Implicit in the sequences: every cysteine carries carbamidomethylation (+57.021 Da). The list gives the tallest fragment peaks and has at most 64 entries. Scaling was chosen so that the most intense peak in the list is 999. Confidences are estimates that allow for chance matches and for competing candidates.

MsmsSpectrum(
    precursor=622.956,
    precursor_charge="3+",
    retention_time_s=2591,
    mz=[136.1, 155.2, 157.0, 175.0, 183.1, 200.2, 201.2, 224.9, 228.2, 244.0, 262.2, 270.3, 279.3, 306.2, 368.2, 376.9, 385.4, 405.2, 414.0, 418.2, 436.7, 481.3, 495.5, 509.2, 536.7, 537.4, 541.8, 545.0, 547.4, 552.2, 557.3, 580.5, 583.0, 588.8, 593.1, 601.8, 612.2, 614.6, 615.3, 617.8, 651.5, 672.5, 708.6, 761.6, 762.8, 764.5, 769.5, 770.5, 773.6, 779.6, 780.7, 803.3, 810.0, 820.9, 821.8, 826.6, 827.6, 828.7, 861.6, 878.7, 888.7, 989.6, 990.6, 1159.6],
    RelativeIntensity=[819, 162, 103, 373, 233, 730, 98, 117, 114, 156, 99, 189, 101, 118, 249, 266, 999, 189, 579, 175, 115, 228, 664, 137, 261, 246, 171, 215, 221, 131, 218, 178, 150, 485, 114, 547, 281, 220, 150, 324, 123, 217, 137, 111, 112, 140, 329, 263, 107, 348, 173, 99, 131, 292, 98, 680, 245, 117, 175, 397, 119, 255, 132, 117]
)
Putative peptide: NLDDHIAVYGPDNHMR
Confidence in the match: firm
Alternatives: none found
PTMs: none | Monoisotopic mass: 1865.8479 Da | Share of listed intensity explained: 53% | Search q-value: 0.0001
Peak annotations:
imm. Y: 136.1
y1: 175.0
a2: 200.2
b2: 228.2
y4 2+: 279.3
y2: 306.2
y6 2+: 385.4
y7 2+: 414.0
y8 2+: 495.5
y13 3+: 509.2
y9 2+: 545.0
y4: 557.3
y10 2+: 580.5
y5: 672.5
b6: 708.6
b7-H2O: 761.6
y6: 769.5
b7: 779.6
b7 M+1: 780.7
y7: 826.6
y7 M+1: 827.6
b8: 878.7
y8: 989.6
y8 M+1: 990.6
y10: 1159.6

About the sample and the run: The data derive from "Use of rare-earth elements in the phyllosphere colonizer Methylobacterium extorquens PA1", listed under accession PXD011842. Species of origin: Methylorubrum extorquens PA1. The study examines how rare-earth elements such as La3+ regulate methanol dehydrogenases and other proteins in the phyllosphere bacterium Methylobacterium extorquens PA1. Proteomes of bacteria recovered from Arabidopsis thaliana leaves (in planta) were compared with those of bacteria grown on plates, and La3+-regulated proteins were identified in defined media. Sample details: strain: PA1; material: bacterial cells. Peptides were generated by digestion with trypsin. The mass spectrometer used was Orbitrap Fusion, with HCD as the fragmentation method. Fragment m/z values are accurate only to about 0.5.